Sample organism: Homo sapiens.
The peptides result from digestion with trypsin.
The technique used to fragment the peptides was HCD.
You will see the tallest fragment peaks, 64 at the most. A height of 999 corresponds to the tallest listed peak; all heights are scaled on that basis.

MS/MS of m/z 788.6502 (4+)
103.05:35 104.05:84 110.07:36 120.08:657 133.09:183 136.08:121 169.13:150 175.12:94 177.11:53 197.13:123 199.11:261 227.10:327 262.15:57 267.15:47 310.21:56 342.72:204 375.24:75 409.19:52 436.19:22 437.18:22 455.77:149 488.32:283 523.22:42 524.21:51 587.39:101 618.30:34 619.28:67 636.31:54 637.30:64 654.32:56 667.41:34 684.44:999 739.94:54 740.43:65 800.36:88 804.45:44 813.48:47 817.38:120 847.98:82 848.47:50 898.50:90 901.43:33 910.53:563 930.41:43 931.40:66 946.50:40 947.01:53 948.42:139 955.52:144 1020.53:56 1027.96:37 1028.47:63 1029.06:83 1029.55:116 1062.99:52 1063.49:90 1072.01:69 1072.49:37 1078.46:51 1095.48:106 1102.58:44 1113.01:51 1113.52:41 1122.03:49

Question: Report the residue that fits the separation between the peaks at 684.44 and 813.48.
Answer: The gap comes to 129.04. The residue that fits is glutamate (E), residue mass 129.04.

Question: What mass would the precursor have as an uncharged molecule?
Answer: From (m/z − 1.00728) × 4 we get 3150.572 Da.

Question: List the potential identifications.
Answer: QSTHSIYMFFNTSELREAVPEPVLLSR (firm)

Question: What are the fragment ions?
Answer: 175.12 (y1), 262.15 (y2), 375.24 (y3), 488.32 (y4), 587.39 (y5), 684.44 (y6), 342.72 (y6²⁺), 813.48 (y7), 910.53 (y8), 455.77 (y8²⁺), 739.94 (y13²⁺), 804.45 (y14²⁺), 847.98 (y15²⁺), 898.50 (y16²⁺), 955.52 (y17²⁺), 1029.06 (y18²⁺), 1102.58 (y19²⁺), 654.32 (b6), 817.38 (b7), 948.42 (b8), 1095.48 (b9), 1072.01 (b18²⁺), 667.41 (y6-NH3), 946.50 (y17-H2O²⁺), 947.01 (y17-NH3²⁺), 1020.53 (y18-NH3²⁺), 436.19 (b4-H2O), 437.18 (b4-NH3), 523.22 (b5-H2O), 524.21 (b5-NH3), 636.31 (b6-H2O), 637.30 (b6-NH3), 800.36 (b7-NH3), 930.41 (b8-H2O), 931.40 (b8-NH3), 1078.46 (b9-NH3), 1027.96 (b17-NH3²⁺), 1062.99 (b18-H2O²⁺), 1063.49 (b18-NH3²⁺), 1113.01 (b19-NH3²⁺), 169.13 (int. VP-CO), 197.13 (int. VP), 199.11 (int. PE-CO), 227.10 (int. PE), 310.21 (int. PVL), 409.19 (int. FFN), 104.05 (imm. M), 110.07 (imm. H), 120.08 (imm. F), 136.08 (imm. Y), 740.43 (y13²⁺ iso1), 1028.47 (b17-NH3²⁺ iso1)

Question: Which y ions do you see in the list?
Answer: y1, y2, y3, y4, y5, y6, y7, y8, y13, y14, y15, y16, y17, y18 and y19.

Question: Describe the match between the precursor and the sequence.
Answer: We calculate m/z 788.6525, so the error is -2.9 ppm.

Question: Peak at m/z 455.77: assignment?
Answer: m/z 455.77 is y8²⁺: the last 8 residues (PEPVLLSR), charge 2+.

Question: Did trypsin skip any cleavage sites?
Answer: Yes, 1: after R16.